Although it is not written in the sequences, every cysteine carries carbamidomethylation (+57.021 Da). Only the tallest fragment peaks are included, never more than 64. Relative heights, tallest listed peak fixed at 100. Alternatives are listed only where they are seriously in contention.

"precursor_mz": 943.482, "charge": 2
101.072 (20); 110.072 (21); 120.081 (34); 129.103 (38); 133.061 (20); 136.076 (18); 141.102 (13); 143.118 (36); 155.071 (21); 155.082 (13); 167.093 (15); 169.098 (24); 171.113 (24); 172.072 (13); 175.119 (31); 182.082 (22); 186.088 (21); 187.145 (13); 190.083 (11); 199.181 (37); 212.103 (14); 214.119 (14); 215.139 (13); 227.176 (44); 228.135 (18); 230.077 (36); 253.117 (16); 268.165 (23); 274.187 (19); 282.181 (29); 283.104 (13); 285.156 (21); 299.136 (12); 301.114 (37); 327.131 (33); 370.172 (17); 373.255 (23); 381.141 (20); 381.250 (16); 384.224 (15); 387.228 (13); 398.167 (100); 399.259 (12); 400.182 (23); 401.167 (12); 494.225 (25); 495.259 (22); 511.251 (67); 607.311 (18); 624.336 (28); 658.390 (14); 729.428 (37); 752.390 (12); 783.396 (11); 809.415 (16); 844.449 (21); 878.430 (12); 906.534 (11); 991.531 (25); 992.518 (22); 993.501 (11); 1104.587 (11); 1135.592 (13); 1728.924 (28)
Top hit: DNPALLQGLNVVDGQVAY (firm)
Elemental formula: C83H132N22O28
Calculated mass: 1884.9581 Da
Observed mass: 1884.949 Da
Order not fixed by the main ion series: D1-N2, L9-V16
Labelled peaks: 398.17 is b4; 511.25 is b5; 301.11 is int DGQ; 230.08 is b2; 327.13 is b3; 282.18 is int PAL; 624.34 is b6; 494.23 is b5-17; 400.18 is int VDGQ; 182.08 is y1; 285.16 is int GLN; 101.07 is imm(Q); 381.14 is b4-17; 607.31 is b6-17; 136.08 is imm(Y); 370.17 is a4; 253.12 is y2; 809.42 is b8; 384.22 is int GLNV; 752.39 is b7; 299.14 is a3

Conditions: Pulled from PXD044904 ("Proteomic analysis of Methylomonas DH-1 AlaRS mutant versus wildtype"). Species sampled: Methylomonas sp. Sample details: strain: DH-1; material: cells; medium: nitrate mineral salts medium with 20% methane. Proteins were proteolysed with trypsin. The peptide ions were fragmented by HCD; the mass spectrometer was Q Exactive Plus.